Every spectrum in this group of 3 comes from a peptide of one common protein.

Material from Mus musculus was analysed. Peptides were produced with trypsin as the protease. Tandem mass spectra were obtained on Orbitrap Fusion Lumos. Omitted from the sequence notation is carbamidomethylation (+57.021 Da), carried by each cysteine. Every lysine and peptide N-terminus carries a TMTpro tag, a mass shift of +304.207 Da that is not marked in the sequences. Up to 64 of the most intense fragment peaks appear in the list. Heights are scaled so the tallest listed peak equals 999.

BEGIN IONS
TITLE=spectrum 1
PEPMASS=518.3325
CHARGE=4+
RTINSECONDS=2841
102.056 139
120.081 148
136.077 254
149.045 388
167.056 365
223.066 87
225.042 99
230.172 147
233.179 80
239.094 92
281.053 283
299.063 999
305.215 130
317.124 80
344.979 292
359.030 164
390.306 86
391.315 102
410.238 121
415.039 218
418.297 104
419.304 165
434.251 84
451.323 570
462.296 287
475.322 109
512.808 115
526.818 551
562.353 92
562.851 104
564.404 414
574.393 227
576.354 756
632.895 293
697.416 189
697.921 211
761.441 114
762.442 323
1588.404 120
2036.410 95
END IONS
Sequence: KADEVLEILK
Probability: 99%
Fragment assignments:
- 102.056: imm(E)
- 305.215: cleaved tag
- 451.323: y1
- 462.296: b3(2+)
- 526.818: b4(2+)
- 564.404: y2
- 576.354: b5(2+)
- 632.895: b6(2+)
- 697.416: b7(2+)
- 697.921: b7(2+) 13C

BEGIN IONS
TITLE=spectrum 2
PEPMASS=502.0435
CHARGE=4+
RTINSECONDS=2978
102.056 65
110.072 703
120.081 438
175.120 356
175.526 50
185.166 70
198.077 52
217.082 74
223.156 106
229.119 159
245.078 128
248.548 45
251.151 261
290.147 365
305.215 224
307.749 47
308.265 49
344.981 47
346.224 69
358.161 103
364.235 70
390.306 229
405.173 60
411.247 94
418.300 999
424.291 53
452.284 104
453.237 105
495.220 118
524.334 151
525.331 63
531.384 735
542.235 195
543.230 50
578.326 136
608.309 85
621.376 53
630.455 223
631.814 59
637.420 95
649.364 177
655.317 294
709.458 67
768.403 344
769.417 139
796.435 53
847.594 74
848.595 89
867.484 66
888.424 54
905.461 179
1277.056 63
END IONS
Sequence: LIVLDEIHLLHDDR
Probability: 99%
Fragment assignments:
- 102.056: imm(E)
- 110.072: imm(H)
- 175.120: y1
- 217.082: int. DE-CO
- 223.156: int. IH-CO
- 229.119: int. LD
- 245.078: int. DE
- 251.151: int. IH
- 290.147: y2
- 305.215: cleaved tag
- 358.161: int. LDE
- 364.235: int. IHL
- 390.306: a1
- 405.173: y3
- 418.300: b1
- 453.237: y7(2+)
- 495.220: int. DEIH
- 531.384: b2
- 542.235: y4
- 630.455: b3
- 631.814: y10(2+)
- 655.317: y5
- 768.403: y6
- 888.424: y7-NH3
- 905.461: y7

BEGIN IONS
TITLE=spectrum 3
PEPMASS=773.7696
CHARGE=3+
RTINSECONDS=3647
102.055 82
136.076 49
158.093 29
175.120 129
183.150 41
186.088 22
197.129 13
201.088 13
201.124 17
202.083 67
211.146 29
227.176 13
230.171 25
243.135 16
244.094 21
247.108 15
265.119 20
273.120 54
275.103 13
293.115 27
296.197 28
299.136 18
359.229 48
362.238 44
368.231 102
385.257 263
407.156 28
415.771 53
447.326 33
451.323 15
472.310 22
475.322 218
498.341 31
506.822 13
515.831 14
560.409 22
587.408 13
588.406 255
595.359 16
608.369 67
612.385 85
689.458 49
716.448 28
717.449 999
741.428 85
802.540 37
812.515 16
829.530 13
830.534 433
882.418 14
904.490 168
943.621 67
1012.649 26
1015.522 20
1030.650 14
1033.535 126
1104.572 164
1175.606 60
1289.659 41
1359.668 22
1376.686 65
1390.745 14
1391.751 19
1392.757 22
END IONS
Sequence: GLIEIISNAAEYENIPIR
Probability: 99%
Fragment assignments:
- 102.055: imm(E)
- 136.076: imm(Y)
- 158.093: y1-NH3
- 175.120: y1
- 183.150: int. IP-CO
- 186.088: int. NA
- 201.088: int. AE
- 201.124: int. IS
- 202.083: int. SN
- 211.146: int. IP
- 227.176: int. LI
- 243.135: int. IE
- 244.094: int. EN
- 265.119: int. EY-CO
- 273.120: int. SNA
- 275.103: int. EY-H2O
- 293.115: int. EY
- 362.238: b1
- 368.231: y3-NH3
- 385.257: y3
- 407.156: int. YEN
- 447.326: a2
- 475.322: b2
- 498.341: y4
- 560.409: a3
- 588.406: b3
- 595.359: y5-NH3
- 612.385: y5
- 689.458: a4
- 717.449: b4
- 741.428: y6
- 802.540: a5
- 812.515: b5-H2O
- 830.534: b5
- 904.490: y7
- 943.621: b6
- 1012.649: b7-H2O
- 1015.522: y8-H2O
- 1030.650: b7
- 1033.535: y8
- 1104.572: y9
- 1175.606: y10
- 1289.659: y11
- 1359.668: y12-NH3
- 1376.686: y12

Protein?
U5 small nuclear ribonucleoprotein 200 kDa helicase (Snrnp200, Q6P4T2).